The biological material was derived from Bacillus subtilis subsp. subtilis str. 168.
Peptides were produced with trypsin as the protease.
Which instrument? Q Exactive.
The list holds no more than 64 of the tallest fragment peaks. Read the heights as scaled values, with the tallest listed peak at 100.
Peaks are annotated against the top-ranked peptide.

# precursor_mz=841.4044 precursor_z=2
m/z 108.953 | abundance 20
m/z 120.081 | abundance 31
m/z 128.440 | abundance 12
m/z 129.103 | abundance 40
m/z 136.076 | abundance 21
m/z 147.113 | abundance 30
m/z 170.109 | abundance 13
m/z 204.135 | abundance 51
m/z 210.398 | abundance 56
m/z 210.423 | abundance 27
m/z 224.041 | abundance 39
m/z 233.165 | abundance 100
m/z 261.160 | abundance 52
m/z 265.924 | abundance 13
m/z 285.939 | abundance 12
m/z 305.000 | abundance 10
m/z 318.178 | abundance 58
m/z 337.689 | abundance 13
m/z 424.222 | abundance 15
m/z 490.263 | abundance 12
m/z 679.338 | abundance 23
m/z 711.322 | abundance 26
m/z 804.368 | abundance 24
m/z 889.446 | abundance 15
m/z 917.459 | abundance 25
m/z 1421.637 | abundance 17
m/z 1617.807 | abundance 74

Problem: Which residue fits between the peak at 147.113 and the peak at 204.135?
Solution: The interval measures 57.022 and matches glycine (G), residue mass 57.021.

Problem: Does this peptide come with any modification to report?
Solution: Yes, report oxidation on M9.

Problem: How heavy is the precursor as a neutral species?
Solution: The neutral mass is 1680.794 Da, from (m/z − 1.00728) × 2.

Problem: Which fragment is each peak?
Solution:
y1+ 147.113
y2+ 204.135
y3+ 318.178
y5+ 490.263
y12+ 1421.637
y12++ 711.322
b2+ 261.160
b3+ 424.222
b6+ 804.368
b7+ 917.459
y1-H2O+ 129.103
a2+ 233.165
immonium F 120.081
immonium Y 136.076

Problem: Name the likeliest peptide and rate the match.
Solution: FIYQDHIQM[Oxidation]TANGK (99%)

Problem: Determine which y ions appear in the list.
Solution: y1, y2, y3, y5 and y12.

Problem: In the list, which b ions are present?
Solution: b2, b3, b6 and b7.

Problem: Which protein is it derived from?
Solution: D-alanine--D-alanyl carrier protein ligase (dltA, P39581), residues 478 to 491.